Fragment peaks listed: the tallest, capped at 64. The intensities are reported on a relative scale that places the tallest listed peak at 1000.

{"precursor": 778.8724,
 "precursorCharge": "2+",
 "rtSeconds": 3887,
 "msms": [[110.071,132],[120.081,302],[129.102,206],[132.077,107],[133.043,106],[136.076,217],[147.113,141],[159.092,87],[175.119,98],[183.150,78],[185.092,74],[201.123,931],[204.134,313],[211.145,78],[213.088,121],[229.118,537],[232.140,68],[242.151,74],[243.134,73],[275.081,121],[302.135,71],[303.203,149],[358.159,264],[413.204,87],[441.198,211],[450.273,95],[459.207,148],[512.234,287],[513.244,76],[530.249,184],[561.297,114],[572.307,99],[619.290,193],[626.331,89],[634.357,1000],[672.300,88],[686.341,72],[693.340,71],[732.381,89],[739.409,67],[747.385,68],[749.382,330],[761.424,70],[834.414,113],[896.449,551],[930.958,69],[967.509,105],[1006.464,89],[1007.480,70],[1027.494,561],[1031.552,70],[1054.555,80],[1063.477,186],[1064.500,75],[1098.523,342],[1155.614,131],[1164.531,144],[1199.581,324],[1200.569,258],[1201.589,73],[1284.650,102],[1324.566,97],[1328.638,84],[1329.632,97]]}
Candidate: DLETAMFDPSFVGK
Reliability: 0.99
PTMs: none | Precursor mass error: +4.8 ppm | Share of listed intensity explained: 65% | Bonds covered: 11 of 13 | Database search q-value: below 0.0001 | Precursor neutral mass: 1555.730 Da
Matched peaks: 147.11 = y1, 204.13 = y2, 303.20 = y3, 450.27 = y4, 634.36 = y6, 749.38 = y7, 896.45 = y8, 1027.49 = y9, 1098.52 = y10, 1199.58 = y11, 1328.64 = y12, 229.12 = b2, 358.16 = b3, 459.21 = b4, 530.25 = b5, 129.10 = y1-H2O, 441.20 = b4-H2O, 512.23 = b5-H2O, 201.12 = a2, 185.09 = int. PS, 213.09 = int. DP, 243.13 = int. LE, 302.14 = int. ETA, 120.08 = imm F, 1329.63 = y12 iso1
Apparently also in the isolation window: SDPLC[Carbamidomethyl]VLQVC[Carbamidomethyl]TGGDSWTEVGR (3+, m/z 779.37): 175.12 = y1, 232.14 = y2, 413.20 = b4, 561.30 = y5, 672.30 = b6, 834.41 = y7, 1006.46 = y9, 1063.48 = y10, 1164.53 = y11, 1324.57 = y12

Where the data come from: Organism: Scophthalmus maximus. Sample conditions: material: liver lipid droplets; time: 48 hours post-injection; treatment: PBS injection (control). Digestion enzyme: trypsin. Measured on Q Exactive HF (HCD).